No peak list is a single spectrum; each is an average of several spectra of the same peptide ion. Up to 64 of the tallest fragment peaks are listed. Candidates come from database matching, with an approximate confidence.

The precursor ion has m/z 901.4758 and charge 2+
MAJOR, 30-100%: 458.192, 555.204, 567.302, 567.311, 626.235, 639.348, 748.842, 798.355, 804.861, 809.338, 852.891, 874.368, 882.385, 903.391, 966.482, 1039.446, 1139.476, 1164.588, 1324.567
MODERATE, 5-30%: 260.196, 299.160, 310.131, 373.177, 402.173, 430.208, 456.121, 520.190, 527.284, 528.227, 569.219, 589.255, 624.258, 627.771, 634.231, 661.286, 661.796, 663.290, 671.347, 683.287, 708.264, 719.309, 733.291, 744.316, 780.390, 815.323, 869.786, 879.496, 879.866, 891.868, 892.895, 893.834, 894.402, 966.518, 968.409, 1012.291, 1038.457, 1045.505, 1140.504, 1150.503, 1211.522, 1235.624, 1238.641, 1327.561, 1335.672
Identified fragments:
* 671.347 = y7
* 966.518 = y10
* 1164.588 = y12
* 1235.624 = y13
* 567.311 = b6
Candidate peptides:
1. PLDAAVAPTPTPAAGEAPR 60%
2. another sequence or form 40%

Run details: The sample derives from Zea mays. Fragmentation type: CID.